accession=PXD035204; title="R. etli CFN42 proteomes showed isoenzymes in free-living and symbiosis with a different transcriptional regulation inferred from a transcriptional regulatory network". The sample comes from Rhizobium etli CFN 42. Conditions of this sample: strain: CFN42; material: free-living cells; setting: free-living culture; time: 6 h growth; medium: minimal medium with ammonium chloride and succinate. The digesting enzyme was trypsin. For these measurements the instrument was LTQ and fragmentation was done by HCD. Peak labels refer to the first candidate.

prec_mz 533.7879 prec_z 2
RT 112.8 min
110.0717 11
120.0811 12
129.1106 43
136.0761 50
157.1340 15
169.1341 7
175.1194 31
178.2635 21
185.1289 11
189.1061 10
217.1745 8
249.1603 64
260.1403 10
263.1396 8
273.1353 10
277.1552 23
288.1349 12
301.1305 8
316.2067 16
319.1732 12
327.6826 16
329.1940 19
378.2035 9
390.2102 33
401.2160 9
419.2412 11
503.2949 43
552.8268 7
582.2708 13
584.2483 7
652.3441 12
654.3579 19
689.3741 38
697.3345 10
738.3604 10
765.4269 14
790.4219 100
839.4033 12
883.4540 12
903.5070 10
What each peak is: 175.1194 -> y1 +R, 319.1732 -> y3 +GS, 390.2102 -> y4 +A, 503.2949 -> y5 +L, 689.3741 -> y6 +W, 790.4219 -> y7 +T, 903.5070 -> y8 +L, 277.1552 -> b2 +YL, 378.2035 -> b3 +T, 249.1603 -> a2, 157.1340 -> int. LA-CO, 185.1289 -> int. LA, 260.1403 -> int. TW-CO, 288.1349 -> int. TW, 401.2160 -> int. LTW, 136.0761 -> immonium Y
Assignment: YLTWLAGSR (secure)
PTMs: none; Chemical formula: C50H75N13O13; Monoisotopic mass: 1065.5607 Da; Precursor error: +0.5 ppm; Share of listed intensity explained: 60%; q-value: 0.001; Protein match: Glutathione S-transferase protein (gstch2, Q2KDF5); Species: Rhizobium etli; Observed mass: 1065.561 Da